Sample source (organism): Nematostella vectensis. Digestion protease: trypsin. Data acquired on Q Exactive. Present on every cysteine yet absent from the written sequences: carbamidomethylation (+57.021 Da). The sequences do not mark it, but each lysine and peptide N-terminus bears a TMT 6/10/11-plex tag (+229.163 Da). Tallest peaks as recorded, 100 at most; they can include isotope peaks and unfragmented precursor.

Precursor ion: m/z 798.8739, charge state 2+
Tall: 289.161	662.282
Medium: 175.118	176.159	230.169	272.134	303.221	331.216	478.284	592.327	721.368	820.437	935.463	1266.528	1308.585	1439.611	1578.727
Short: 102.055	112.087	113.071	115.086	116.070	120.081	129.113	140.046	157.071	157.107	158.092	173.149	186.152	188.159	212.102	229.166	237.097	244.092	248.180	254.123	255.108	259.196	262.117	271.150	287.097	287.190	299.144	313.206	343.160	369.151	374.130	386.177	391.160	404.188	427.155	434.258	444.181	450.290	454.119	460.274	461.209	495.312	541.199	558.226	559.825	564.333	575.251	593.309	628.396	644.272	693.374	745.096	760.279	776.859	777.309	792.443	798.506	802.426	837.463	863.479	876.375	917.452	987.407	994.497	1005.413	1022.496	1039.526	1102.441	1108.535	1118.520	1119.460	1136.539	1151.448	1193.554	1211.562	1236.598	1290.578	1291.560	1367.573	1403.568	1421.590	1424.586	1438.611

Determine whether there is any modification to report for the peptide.
None.

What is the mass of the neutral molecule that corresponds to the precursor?
The m/z less the proton mass (1.00728), all multiplied by 2, is 1595.733 Da.

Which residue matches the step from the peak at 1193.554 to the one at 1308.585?
The separation is 115.031, consistent with aspartate (D) at residue mass 115.027.

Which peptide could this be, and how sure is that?
TFNEVDSNGDNR, confident, 99%

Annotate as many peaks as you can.
102.055 Imm-E
112.087 Imm-R-NH3
120.081 Imm-F
129.113 Imm-R
157.107 y1-H2O
158.092 y1-NH3
175.118 y1
230.169 intact tag
244.092 int NE
262.117 int FN
271.150 y2-H2O
272.134 y2-NH3
287.097 int NGD
289.161 y2
303.221 a1
331.216 b1
343.160 int NEV
374.130 int DSNG
386.177 y3-H2O
391.160 int FNE
404.188 y3
444.181 y4-NH3
450.290 a2
460.274 b2-H2O
461.209 y4
478.284 b2
558.226 y5-NH3
564.333 a3
575.251 y5
592.327 b3
644.272 y6-H2O
662.282 y6
693.374 a4
721.368 b4
760.279 y7-NH3
777.309 y7
792.443 a5
802.426 b5-H2O
820.437 b5
876.375 y8
917.452 b6-H2O
935.463 b6
987.407 y9-H2O
994.497 a7
1005.413 y9
1022.496 b7
1102.441 y10-NH3
1108.535 a8
1118.520 b8-H2O
1119.460 y10
1136.539 b8
1193.554 b9
1266.528 y11
1290.578 b10-H2O
1291.560 b10-NH3
1308.585 b10

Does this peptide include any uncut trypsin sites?
Count: 0.